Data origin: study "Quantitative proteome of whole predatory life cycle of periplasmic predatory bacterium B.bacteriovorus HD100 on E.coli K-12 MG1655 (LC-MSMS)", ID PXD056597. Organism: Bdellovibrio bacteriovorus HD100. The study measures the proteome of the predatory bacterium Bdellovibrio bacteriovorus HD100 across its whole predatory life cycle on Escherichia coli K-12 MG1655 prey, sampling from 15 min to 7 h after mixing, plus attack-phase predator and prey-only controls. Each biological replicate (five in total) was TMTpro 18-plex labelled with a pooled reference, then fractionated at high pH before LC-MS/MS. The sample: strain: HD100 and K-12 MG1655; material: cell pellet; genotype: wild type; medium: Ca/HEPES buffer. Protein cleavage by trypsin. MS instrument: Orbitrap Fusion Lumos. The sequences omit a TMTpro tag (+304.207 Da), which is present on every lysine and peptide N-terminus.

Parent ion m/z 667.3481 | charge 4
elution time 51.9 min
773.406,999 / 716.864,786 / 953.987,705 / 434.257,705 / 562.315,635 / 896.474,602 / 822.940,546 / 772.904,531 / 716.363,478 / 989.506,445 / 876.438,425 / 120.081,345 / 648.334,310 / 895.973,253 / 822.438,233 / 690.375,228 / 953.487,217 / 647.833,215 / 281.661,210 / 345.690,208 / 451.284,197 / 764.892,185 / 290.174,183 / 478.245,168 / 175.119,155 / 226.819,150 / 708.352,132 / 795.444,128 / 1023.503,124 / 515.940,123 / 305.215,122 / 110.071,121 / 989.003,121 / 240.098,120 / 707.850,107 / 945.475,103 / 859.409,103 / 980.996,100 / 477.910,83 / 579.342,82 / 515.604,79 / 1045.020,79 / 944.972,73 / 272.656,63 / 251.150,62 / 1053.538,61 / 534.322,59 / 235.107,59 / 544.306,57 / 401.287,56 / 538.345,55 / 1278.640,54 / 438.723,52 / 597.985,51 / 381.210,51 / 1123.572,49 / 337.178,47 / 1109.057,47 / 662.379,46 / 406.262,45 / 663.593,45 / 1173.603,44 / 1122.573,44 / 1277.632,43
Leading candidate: EQQADFVLHNNRDEQHLLR, firm
Calculated mass: 2665.3645 Da; Error: -0.5 ppm; Share of listed intensity explained: 58%; Cleavages seen: 13 of 18; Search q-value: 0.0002; Source protein: Dephospho-CoA kinase (coaE, Q6MIK8); Neutral mass: 2665.363 Da
Ion assignments: 175.119 y1; 401.287 y3; 538.345 y4; 795.444 y6; 647.833 y10 2+; 716.363 y11 2+; 477.910 y11 3+; 772.904 y12 2+; 515.604 y12 3+; 822.438 y13 2+; 895.973 y14 2+; 953.487 y15 2+; 989.003 y16 2+; 434.257 b1; 562.315 b2; 690.375 b3; 876.438 b5; 1023.503 b6; 1122.573 b7; 1277.632 y10-NH3; 707.850 y11-NH3 2+; 944.972 y15-NH3 2+; 544.306 b2-H2O; 859.409 b5-NH3; 406.262 a1; 534.322 a2; 662.379 a3; 251.150 internal LH; 110.071 immonium H; 120.081 immonium F; 305.215 cleaved tag; 515.940 y12 3+ iso1; 648.334 y10 2+ iso1; 708.352 y11-NH3 2+ iso1; 716.864 y11 2+ iso1; 945.475 y15-NH3 2+ iso1; 1123.572 b7 iso1; 1278.640 y10-NH3 iso1